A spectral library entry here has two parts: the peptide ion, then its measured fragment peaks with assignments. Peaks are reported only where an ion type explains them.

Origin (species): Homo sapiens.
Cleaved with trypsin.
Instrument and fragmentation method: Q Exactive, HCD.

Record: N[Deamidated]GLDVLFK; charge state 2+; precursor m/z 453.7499
72.081 13 immonium V
84.081 10 immonium K-NH3
86.097 100 immonium L/I
120.081 18 immonium F
129.102 16 y1-H2O
130.086 11 y1-NH3
143.117 16 internal GL-CO
145.060 14 a2
147.112 27 y1
155.045 1 b2-H2O
171.112 2 internal GL
173.055 10 b2
185.165 1 internal VL-CO
187.107 4 internal DV-CO
201.123 2 internal LD-CO
213.160 2 internal VL
215.102 11 internal DV
229.118 2 internal LD
233.164 6 internal LF-CO
258.145 2 a3
261.158 1 internal LF
276.168 4 y2-H2O
286.139 1 b3
294.180 25 y2
328.186 14 internal LDV
383.155 2 b4-H2O
401.165 2 b4
407.264 9 y3
506.330 6 y4
621.358 12 y5
734.442 6 y6
791.457 2 y7
Match confidence: very strong